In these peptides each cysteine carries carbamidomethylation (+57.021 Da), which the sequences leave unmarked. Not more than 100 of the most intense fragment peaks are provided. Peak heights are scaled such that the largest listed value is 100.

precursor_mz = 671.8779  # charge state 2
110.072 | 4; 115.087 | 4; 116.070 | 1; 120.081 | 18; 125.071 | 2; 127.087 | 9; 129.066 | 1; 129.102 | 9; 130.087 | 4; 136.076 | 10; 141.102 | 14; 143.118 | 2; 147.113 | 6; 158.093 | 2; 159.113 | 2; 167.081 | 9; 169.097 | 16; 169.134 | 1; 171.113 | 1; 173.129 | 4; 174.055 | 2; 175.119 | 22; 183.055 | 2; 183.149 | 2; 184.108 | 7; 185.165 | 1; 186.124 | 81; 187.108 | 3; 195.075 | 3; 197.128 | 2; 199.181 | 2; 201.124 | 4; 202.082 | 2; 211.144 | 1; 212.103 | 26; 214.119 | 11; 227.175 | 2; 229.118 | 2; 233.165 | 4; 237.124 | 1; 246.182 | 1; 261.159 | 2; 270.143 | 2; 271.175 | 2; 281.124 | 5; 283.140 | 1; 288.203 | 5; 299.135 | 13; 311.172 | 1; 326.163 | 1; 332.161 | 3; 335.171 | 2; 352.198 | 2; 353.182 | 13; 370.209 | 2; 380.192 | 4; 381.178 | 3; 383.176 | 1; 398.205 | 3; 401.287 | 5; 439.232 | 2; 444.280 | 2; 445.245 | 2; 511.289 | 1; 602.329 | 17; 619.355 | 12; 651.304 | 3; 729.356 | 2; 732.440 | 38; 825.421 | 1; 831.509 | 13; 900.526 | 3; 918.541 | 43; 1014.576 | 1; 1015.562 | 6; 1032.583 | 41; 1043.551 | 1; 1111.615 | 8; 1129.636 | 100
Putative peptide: NVPNSVLW[Dioxidation]LLR, fairly confident
Theoretical neutral mass: 1341.7405 Da
Precursor mass error: +0.6 ppm
Cleavages seen: 9 of 10
Taxon: Spodoptera frugiperda
Annotated peaks:
y1-17: 158.093
SV-28 internal: 159.113
SV-18 internal: 169.097
VP-28 internal: 169.134
y1: 175.119
PN-28 internal: 184.108
a2: 186.124
SV internal: 187.108
VP internal: 197.128
LL-28 internal: 199.181
NS internal: 202.082
PN internal: 212.103
b2: 214.119
LL internal: 227.175
y2-17: 271.175
PNS-18 internal: 281.124
y2: 288.203
PNS internal: 299.135
b3: 311.172
LW[Dioxidation] internal: 332.161
VPNS internal: 398.205
y3: 401.287
LW[Dioxidation]L internal: 445.245
PNSVL internal: 511.289
y4-17: 602.329
y4: 619.355
PNSVLW[Dioxidation] internal: 729.356
y5: 732.440
y6: 831.509
y7-18: 900.526
y7: 918.541
y8-18: 1014.576
y8-17: 1015.562
y8: 1032.583
y9: 1129.636

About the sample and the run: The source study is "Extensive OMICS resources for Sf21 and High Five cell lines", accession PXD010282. Organisms in this study: Spodoptera frugiperda and Trichoplusia ni. Recorded for this sample: strain: Sf21; material: cells; extract: tryptic peptides, high pH reversed-phase prefractionated; method: MaxQuant Andromeda peak list, HCD FTMS. Protein cleavage by trypsin. Fragment m/z values are singly charged equivalents where a charge could be assigned, and as recorded otherwise.